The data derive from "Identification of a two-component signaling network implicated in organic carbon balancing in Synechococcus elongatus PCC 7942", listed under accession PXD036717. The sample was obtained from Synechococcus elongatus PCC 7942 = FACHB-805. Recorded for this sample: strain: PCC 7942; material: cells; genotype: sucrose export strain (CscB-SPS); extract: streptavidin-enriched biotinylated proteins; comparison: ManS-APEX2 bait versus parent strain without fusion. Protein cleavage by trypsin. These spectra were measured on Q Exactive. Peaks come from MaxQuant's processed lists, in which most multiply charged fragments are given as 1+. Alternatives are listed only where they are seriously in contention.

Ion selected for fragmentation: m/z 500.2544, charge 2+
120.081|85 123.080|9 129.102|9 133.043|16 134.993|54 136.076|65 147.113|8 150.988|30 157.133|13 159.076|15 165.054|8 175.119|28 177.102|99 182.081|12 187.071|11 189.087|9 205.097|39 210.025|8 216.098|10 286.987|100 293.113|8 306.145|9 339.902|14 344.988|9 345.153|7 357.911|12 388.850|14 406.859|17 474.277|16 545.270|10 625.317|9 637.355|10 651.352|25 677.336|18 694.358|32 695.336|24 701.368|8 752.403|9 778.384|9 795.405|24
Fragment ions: 175.12 = y1, 474.28 = y3, 694.36 = y5, 795.41 = y6, 205.10 = b2, 306.15 = b3, 677.34 = y5-17, 778.38 = y6-17, 345.15 = b4-18, 177.10 = a2, 159.08 = internal-TG, 120.08 = immonium F, 136.08 = immonium Y
Peptide matches:
1. GFTGYQK(+43.01)R [90%]
Mods: carbamylation on K7
Chemical formula: C44H66N14O13
Calculated mass: 998.4934 Da
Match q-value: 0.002
Protein match: Large ribosomal subunit protein uL3 (rplC, Q31L07)
Position in protein: 118-125
Protein's organism: Synechococcus elongatus